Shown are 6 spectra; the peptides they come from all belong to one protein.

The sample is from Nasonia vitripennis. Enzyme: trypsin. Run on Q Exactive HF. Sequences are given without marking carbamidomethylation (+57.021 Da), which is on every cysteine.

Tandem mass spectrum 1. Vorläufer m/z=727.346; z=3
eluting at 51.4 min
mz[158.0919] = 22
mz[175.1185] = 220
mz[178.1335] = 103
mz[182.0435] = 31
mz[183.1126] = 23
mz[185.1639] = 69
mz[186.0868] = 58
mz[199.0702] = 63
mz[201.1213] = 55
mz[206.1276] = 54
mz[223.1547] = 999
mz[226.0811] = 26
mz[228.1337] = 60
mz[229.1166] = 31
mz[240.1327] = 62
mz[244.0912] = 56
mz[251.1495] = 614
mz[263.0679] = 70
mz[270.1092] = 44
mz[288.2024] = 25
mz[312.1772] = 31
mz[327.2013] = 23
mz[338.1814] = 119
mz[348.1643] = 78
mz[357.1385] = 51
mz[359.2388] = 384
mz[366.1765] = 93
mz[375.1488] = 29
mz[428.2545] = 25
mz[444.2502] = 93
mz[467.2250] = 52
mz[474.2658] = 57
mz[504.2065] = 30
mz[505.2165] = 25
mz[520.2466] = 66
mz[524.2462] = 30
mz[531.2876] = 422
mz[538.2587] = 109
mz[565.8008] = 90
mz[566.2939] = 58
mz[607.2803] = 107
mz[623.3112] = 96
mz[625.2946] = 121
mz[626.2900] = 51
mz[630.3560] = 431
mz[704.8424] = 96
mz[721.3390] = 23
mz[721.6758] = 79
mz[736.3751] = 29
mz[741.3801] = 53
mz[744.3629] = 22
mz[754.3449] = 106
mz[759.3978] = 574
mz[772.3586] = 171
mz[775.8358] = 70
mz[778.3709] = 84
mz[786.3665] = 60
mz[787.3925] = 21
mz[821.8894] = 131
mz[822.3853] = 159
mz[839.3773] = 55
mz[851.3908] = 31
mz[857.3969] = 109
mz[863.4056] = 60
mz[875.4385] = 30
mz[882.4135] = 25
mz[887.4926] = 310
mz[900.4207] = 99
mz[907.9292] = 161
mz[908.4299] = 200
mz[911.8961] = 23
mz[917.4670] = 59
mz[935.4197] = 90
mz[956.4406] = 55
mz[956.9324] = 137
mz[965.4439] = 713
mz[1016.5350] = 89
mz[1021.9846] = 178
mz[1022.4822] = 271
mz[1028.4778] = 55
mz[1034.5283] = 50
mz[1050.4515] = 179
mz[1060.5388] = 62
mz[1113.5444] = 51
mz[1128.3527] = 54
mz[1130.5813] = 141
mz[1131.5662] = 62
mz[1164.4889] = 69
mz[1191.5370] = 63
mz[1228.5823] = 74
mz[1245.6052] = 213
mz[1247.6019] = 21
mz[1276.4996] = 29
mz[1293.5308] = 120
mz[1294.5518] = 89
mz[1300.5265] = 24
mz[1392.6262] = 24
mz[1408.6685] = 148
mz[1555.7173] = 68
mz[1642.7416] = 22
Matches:
1. HIDTASFYDNEKEVGDAIR (prob. 0.99)
Explained peaks: 175.1185 = y_1 +R; 288.2024 = y_2 +I; 359.2388 = y_3 +A; 474.2658 = y_4 +D; 531.2876 = y_5 +G; 630.3560 = y_6 +V; 759.3978 = y_7 +E; 887.4926 = y_8 +K; 444.2502 = y_8(2+); 1016.5350 = y_9 +E; 1130.5813 = y_10 +N; 1245.6052 = y_11 +D; 623.3112 = y_11(2+); 1408.6685 = y_12 +Y; 704.8424 = y_12(2+); 778.3709 = y_13(2+) +F; 821.8894 = y_14(2+) +S; 907.9292 = y_16(2+) +TA; 965.4439 = y_17(2+) +D; 1021.9846 = y_18(2+) +I; 251.1495 = b_2 +HI; 366.1765 = b_3 +D; 467.2250 = b_4 +T; 538.2587 = b_5 +A; 625.2946 = b_6 +S; 772.3586 = b_7 +F; 935.4197 = b_8 +Y; 1050.4515 = b_9 +D; 1164.4889 = b_10 +N; 1293.5308 = b_11 +E; 775.8358 = b_13(2+) +KE; 158.0919 = y_1-NH3; 741.3801 = y_7-H2O; 1113.5444 = y_10-NH3; 1228.5823 = y_11-NH3; 956.4406 = y_17-H2O(2+); 956.9324 = y_17-NH3(2+); 348.1643 = b_3-H2O; 520.2466 = b_5-H2O; 607.2803 = b_6-H2O; 754.3449 = b_7-H2O; 1276.4996 = b_11-NH3; 223.1547 = a_2; 338.1814 = a_3; 744.3629 = a_7; 721.3390 = parent-H2O(3+); 721.6758 = parent-NH3(3+); 201.1213 = internal ID-CO; 226.0811 = internal NE-H2O; 229.1166 = internal ID; 244.0912 = internal NE; 375.1488 = internal DTAS; 822.3853 = y_14(2+) M+1; 908.4299 = y_16(2+) M+1; 1022.4822 = y_18(2+) M+1

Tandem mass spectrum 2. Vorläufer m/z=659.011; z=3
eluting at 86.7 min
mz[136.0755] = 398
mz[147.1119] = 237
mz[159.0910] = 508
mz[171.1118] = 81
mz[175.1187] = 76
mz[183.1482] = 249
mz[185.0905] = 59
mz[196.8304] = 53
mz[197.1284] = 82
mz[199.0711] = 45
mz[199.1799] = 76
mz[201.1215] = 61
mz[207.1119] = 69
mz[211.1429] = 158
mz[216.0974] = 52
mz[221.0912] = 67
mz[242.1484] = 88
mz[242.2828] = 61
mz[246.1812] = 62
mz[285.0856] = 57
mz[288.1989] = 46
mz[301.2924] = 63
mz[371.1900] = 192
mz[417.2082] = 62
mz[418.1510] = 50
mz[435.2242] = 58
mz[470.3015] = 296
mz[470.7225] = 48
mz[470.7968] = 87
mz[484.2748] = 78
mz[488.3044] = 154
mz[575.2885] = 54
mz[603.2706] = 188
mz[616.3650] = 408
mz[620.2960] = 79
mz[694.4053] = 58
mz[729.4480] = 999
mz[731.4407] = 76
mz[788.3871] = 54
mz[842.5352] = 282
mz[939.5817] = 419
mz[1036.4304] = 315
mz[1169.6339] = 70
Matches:
1. YGITNAWDDPIIQELVK (prob. 0.99)
Explained peaks: 147.1119 = y_1 +K; 246.1812 = y_2 +V; 488.3044 = y_4 +EL; 616.3650 = y_5 +Q; 729.4480 = y_6 +I; 842.5352 = y_7 +I; 939.5817 = y_8 +P; 470.3015 = y_8(2+); 1169.6339 = y_10 +DD; 221.0912 = b_2 +YG; 435.2242 = b_4 +IT; 620.2960 = b_6 +NA; 1036.4304 = b_9 +WDD; 417.2082 = b_4-H2O; 603.2706 = b_6-NH3; 171.1118 = internal GI; 183.1482 = internal PI-CO; 211.1429 = internal PI; 216.0974 = internal TN; 242.1484 = internal IQ; 371.1900 = internal IQE; 484.2748 = internal IIQE; 136.0755 = imm. Y; 159.0910 = imm. W

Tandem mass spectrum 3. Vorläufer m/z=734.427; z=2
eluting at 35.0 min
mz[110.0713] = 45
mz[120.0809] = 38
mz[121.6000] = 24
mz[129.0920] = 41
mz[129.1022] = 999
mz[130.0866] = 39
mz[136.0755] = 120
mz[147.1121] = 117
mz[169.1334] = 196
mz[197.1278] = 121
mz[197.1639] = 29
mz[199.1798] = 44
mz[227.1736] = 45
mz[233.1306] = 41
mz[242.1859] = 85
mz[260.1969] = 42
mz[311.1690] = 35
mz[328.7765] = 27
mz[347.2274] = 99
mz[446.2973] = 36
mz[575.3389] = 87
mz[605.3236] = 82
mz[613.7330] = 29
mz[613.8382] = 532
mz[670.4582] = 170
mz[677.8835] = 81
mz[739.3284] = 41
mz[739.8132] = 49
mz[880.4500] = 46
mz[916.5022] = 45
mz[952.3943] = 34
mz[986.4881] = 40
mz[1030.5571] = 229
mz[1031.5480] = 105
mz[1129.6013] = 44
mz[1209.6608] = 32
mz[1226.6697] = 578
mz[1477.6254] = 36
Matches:
1. IKPVNNQVEVSLK (prob. 0.99)
Explained peaks: 147.1121 = y_1 +K; 260.1969 = y_2 +L; 347.2274 = y_3 +S; 446.2973 = y_4 +V; 575.3389 = y_5 +E; 916.5022 = y_8 +NQV; 1030.5571 = y_9 +N; 1129.6013 = y_10 +V; 1226.6697 = y_11 +P; 613.8382 = y_11(2+); 677.8835 = y_12(2+) +K; 242.1859 = b_2 +IK; 129.1022 = y_1-H2O; 130.0866 = y_1-NH3; 1209.6608 = y_11-NH3; 605.3236 = y_11-NH3(2+); 169.1334 = internal PV-CO; 197.1278 = internal PV; 311.1690 = internal PVN

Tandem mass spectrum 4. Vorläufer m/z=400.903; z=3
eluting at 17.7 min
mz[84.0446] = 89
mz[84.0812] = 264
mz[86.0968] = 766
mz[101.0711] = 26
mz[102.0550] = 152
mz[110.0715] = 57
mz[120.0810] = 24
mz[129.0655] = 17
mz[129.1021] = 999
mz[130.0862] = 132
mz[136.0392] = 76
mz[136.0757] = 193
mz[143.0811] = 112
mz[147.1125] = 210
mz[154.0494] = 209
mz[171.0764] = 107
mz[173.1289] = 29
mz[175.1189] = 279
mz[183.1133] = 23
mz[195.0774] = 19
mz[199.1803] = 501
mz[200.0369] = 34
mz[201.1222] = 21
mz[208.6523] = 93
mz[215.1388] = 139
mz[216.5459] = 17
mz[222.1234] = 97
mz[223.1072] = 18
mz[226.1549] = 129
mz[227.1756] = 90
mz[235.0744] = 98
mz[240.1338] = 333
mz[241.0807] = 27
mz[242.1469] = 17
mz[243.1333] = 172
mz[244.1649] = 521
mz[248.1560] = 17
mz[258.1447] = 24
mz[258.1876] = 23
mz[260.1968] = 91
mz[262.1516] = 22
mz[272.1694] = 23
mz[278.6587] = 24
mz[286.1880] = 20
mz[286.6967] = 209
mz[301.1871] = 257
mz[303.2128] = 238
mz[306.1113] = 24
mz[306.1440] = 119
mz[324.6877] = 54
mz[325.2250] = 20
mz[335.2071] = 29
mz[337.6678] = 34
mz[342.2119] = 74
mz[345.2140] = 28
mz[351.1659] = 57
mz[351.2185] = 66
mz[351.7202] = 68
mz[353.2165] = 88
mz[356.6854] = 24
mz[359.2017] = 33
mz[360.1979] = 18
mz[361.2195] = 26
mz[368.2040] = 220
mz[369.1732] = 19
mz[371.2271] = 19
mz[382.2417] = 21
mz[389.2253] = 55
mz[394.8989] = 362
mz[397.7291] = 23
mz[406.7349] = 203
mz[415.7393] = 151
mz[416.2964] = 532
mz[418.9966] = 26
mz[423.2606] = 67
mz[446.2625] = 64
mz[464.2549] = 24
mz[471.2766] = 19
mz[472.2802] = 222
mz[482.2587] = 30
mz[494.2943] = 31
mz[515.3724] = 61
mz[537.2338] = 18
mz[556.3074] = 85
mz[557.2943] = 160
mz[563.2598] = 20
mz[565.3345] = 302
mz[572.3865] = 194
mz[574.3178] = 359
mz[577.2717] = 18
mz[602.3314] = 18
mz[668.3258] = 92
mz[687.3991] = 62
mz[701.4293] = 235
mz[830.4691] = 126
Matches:
1. EKIEEGVIKR (prob. 0.99)
Explained peaks: 175.1189 = y_1 +R; 303.2128 = y_2 +K; 416.2964 = y_3 +I; 208.6523 = y_3(2+); 258.1876 = y_4(2+) +V; 572.3865 = y_5 +G; 286.6967 = y_5(2+); 701.4293 = y_6 +E; 351.2185 = y_6(2+); 830.4691 = y_7 +E; 415.7393 = y_7(2+); 472.2802 = y_8(2+) +I; 258.1447 = b_2 +EK; 371.2271 = b_3 +I; 286.1880 = y_2-NH3; 342.2119 = y_6-H2O(2+); 406.7349 = y_7-H2O(2+); 240.1338 = b_2-H2O; 353.2165 = b_3-H2O; 482.2587 = b_4-H2O; 668.3258 = b_6-H2O; 102.0550 = a_1; 394.8989 = parent-H2O(3+); 84.0446 = imm. E-H2O; 84.0812 = imm. K-NH3; 86.0968 = imm. L/I
Probable co-eluting peptide: LIQTTPK, 2+, precursor 400.75. Ions: 147.1125 = y_1; 227.1756 = b_2; 244.1649 = y_2; 345.2140 = y_3; 446.2625 = y_4; 574.3178 = y_5; 687.3991 = y_6

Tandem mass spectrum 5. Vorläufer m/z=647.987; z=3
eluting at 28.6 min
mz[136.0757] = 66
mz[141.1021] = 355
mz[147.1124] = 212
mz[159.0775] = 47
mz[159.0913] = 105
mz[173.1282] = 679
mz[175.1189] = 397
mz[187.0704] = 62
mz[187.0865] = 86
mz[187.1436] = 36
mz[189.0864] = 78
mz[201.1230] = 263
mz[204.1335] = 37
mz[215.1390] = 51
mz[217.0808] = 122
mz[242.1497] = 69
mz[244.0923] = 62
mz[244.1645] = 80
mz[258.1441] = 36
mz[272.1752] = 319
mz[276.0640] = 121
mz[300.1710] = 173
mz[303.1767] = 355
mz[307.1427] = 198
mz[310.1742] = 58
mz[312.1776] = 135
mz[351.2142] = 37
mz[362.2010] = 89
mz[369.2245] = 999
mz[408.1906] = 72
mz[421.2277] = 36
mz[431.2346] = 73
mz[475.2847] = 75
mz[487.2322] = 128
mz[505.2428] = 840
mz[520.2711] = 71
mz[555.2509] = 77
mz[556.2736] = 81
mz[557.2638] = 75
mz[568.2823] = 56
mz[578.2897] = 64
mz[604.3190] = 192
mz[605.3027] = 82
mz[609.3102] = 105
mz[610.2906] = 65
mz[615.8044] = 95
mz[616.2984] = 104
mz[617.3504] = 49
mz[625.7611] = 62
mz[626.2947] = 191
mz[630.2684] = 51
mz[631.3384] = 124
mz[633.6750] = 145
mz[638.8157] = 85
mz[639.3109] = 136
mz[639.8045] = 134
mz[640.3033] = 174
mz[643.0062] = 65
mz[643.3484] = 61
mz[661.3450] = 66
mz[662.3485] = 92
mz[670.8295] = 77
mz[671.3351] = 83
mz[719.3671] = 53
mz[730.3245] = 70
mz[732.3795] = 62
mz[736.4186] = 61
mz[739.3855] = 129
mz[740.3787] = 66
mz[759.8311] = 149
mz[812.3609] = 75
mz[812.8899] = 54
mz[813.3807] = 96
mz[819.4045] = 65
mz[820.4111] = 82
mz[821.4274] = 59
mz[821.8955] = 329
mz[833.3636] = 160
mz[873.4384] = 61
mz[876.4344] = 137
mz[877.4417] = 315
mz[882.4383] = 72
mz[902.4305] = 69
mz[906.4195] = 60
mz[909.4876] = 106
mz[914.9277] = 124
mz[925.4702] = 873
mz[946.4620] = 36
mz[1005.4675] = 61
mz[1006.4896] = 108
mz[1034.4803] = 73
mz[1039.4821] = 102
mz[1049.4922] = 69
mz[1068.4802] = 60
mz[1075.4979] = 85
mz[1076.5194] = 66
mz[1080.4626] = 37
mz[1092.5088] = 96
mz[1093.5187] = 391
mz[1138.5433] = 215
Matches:
1. LWSNTHKEDQVVPTCK (prob. 0.99)
Explained peaks: 147.1124 = y_1 +K; 307.1427 = y_2 +C; 408.1906 = y_3 +T; 505.2428 = y_4 +P; 604.3190 = y_5 +V; 946.4620 = y_8 +DQV; 1075.4979 = y_9 +E; 670.8295 = y_11(2+) +HK; 821.8955 = y_14(2+) +SNT; 914.9277 = y_15(2+) +W; 610.2906 = y_15(3+); 300.1710 = b_2 +LW; 719.3671 = b_12(2+); 487.2322 = y_4-H2O; 812.8899 = y_14-H2O(2+); 813.3807 = y_14-NH3(2+); 906.4195 = y_15-NH3(2+); 1093.5187 = b_9-H2O; 272.1752 = a_2; 159.0913 = imm. W; 671.3351 = y_11(2+) M+1
Probable co-eluting peptide: SISEGSAADLSQK, 2+, precursor 646.82. Ions: 201.1230 = b_2; 362.2010 = y_3; 475.2847 = y_4; 876.4344 = y_9; 1092.5088 = y_11

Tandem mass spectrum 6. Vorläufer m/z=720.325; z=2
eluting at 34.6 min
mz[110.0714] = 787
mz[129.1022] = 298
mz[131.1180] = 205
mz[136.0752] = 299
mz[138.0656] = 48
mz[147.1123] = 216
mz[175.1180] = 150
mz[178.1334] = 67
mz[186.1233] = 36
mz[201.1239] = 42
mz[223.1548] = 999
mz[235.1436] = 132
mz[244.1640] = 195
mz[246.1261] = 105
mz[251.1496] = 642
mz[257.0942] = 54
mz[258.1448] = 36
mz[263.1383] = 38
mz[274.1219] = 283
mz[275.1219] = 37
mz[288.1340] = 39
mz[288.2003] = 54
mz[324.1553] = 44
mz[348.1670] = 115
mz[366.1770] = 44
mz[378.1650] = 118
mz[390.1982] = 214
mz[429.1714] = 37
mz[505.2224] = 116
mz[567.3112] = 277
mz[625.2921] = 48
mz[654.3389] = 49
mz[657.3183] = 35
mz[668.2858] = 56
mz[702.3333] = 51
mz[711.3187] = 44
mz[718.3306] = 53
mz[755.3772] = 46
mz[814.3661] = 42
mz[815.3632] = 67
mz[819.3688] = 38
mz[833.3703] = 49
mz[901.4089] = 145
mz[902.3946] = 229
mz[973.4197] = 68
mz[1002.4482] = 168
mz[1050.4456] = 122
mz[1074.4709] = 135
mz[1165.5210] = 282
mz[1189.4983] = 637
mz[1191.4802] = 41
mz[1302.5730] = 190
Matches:
1. HIDTASFYDNEK (prob. 0.99)
Explained peaks: 147.1123 = y_1 +K; 390.1982 = y_3 +NE; 505.2224 = y_4 +D; 668.2858 = y_5 +Y; 815.3632 = y_6 +F; 902.3946 = y_7 +S; 973.4197 = y_8 +A; 1074.4709 = y_9 +T; 1189.4983 = y_10 +D; 1302.5730 = y_11 +I; 251.1496 = b_2 +HI; 366.1770 = b_3 +D; 625.2921 = b_6 +TAS; 1050.4456 = b_9 +FYD; 129.1022 = y_1-H2O; 258.1448 = y_2-H2O; 348.1670 = b_3-H2O; 223.1548 = a_2; 711.3187 = parent-H2O(2+); 110.0714 = imm. H; 136.0752 = imm. Y

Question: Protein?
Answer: NADP-dependent oxidoreductase domain-containing protein (A0A7M7GH43).

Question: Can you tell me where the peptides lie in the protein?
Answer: HIDTASFYDNEK (43-54), HIDTASFYDNEKEVGDAIR (43-61), EKIEEGVIKR (62-71), LWSNTHKEDQVVPTCK (80-95), IKPVNNQVEVSLK (177-189), YGITNAWDDPIIQELVK (219-235).

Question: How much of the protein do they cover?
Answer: 24% of the protein: 75 of 312 residues.